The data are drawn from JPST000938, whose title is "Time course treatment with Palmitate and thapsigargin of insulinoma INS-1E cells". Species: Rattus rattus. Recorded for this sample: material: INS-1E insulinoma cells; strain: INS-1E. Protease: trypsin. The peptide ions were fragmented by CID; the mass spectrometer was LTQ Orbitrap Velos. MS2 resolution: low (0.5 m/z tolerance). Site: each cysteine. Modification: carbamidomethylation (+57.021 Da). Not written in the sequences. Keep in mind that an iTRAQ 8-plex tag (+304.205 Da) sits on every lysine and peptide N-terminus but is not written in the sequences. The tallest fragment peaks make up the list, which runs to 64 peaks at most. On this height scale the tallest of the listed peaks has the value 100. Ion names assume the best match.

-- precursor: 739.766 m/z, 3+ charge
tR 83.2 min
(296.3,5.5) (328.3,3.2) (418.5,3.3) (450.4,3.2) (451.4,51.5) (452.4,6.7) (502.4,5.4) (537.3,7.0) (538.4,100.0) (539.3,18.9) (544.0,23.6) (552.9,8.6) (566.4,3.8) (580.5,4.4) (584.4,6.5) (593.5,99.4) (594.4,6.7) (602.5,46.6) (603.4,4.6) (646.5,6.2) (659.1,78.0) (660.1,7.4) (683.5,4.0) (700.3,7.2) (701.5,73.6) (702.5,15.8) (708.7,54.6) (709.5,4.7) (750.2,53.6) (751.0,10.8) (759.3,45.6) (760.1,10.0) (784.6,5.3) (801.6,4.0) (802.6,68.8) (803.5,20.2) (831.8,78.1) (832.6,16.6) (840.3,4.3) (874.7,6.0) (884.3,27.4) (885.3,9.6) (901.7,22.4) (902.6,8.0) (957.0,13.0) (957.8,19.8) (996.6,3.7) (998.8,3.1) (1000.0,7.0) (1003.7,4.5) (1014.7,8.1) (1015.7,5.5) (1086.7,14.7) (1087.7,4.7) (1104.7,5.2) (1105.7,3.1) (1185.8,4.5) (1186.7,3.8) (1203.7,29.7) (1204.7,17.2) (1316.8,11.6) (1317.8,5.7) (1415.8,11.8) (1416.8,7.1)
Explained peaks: 451.4 [y1 +K] | 538.4 [y2 +S] | 701.5 [y3 +Y] | 802.6 [y4 +T] | 901.7 [y5 +V] | 1014.7 [y6 +L] | 418.5 [b1 +L] | 646.5 [b3 +EV] | 874.7 [b5 +ID] | 1003.7 [b6 +E] | 1104.7 [b7 +T] | 552.9 [b7^2] | 1203.7 [b8 +V] | 602.5 [b8^2] | 1316.8 [b9 +L] | 659.1 [b9^2] | 1415.8 [b10 +V] | 708.7 [b10^2] | 759.3 [b11^2 +T] | 884.3 [b13^2 +YS] | 683.5 [y3-H2O] | 784.6 [y4-H2O] | 996.6 [y6-H2O] | 1086.7 [b7-H2O] | 544.0 [b7-H2O^2] | 1185.8 [b8-H2O] | 593.5 [b8-H2O^2] | 750.2 [b11-H2O^2] | 831.8 [b12-H2O^2] | 452.4 [y1 iso1] | 539.3 [y2 iso1] | 702.5 [y3 iso1] | 803.5 [y4 iso1] | 902.6 [y5 iso1] | 1015.7 [y6 iso1] | 1087.7 [b7-H2O iso1] | 1105.7 [b7 iso1] | 1186.7 [b8-H2O iso1] | 1204.7 [b8 iso1] | 1317.8 [b9 iso1] | 1416.8 [b10 iso1]
Likeliest peptide: LEVIDETVLVTYSK
Chance of being right: 0.99
Modified residues: only the fixed ones | Intensity explained: 86% | Backbone bonds with an ion: 11 of 13 | Measured neutral mass: 2216.276 Da